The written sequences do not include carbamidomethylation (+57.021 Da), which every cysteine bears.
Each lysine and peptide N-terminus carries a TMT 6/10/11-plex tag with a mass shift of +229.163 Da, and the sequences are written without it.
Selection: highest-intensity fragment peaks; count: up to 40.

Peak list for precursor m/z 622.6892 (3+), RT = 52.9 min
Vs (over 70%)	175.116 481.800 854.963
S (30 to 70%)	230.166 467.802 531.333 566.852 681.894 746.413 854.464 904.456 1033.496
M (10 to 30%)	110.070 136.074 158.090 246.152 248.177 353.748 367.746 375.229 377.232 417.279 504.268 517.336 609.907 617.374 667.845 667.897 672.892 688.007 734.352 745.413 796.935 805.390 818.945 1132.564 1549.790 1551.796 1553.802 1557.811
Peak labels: y1 175.12 | y3 375.23 | y4 504.27 | y6 734.35 | y7 805.39 | y8 904.46 | y9 1033.50 | y10 1132.56 | y11^2 745.41 | b1 377.23 | b2^2 367.75 | b3^2 417.28 | b4^2 481.80 | b5^2 531.33 | b6^2 566.85 | b7^2 617.37 | b8^2 681.89 | b9^2 746.41 | b10^2 796.94 | y1-NH3 158.09 | b8-H2O^2 672.89 | cleaved tag 230.17
Possible identities:
#1 FKVEVATEETVR, probability 99%
PTMs: only the fixed ones | Molecular formula: C78[13C]8H142N18[15N]2O25 | Monoisotopic mass: 1865.0664 Da | Precursor error: -11.0 ppm | Bond coverage: 11 of 11 | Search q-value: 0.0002 | From protein: Erythrocyte membrane protein band 4.1 like 1 (Epb41l1, E9PV14) | Location: 609-620 | Taxon: Mus musculus | Precursor neutral mass: 1865.046 Da | Order taken from the database: none

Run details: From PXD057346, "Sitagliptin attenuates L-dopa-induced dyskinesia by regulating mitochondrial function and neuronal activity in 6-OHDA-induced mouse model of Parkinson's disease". The sample originates from Mus musculus. Conditions of this sample: run type: fraction series; material: striatum; mixed conditions: vehicle + L-dopa and sitagliptin + L-dopa; fraction: fraction 03. Proteins were subjected to digestion with trypsin. Peptides were fragmented with HCD and the spectra were recorded on Orbitrap Exploris 240.